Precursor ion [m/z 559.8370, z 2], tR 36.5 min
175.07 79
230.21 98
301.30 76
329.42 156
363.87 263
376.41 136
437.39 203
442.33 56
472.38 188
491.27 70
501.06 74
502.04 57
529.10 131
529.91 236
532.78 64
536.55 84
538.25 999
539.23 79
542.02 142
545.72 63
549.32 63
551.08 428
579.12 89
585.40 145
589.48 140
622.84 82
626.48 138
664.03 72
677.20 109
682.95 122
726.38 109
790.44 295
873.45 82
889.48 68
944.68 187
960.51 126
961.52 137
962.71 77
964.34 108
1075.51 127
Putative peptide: (tmt)-VLFHFAR (confident)
Mods: a TMT 6/10/11-plex tag on the N-terminus
Chemical formula: C52[13C]4H84N13[15N]O10
Mass error: -0.4 ppm
Explained intensity: 37%
Backbone bonds with an ion: 6 of 6
Protein: ADP-ribosylation factor-binding protein GGA1 (Gga1, Q8R0H9)
Organism: Mus musculus
What each peak is: 175.07: y1 | 677.20: y5 | 790.44: y6 | 329.42: b1 | 442.33: b2 | 589.48: b3 | 726.38: b4 | 363.87: b4 2+ | 873.45: b5 | 437.39: b5 2+ | 944.68: b6 | 301.30: a1 | 551.08: precursor-H2O 2+

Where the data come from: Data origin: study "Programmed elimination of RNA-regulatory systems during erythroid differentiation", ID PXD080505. The study's record names Homo sapiens and Mus musculus. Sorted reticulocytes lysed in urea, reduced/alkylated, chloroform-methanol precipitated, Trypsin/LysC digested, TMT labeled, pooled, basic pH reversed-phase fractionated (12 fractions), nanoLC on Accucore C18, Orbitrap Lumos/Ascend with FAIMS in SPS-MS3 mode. The sample: material: sorted blood reticulocytes; method: TMT multiplexed, SPS-MS3 with FAIMS; fraction: BPRP fraction 01. The digesting enzyme was trypsin. Precursors were fragmented using CID. Low-resolution MS/MS; allow 0.5 m/z on fragment masses.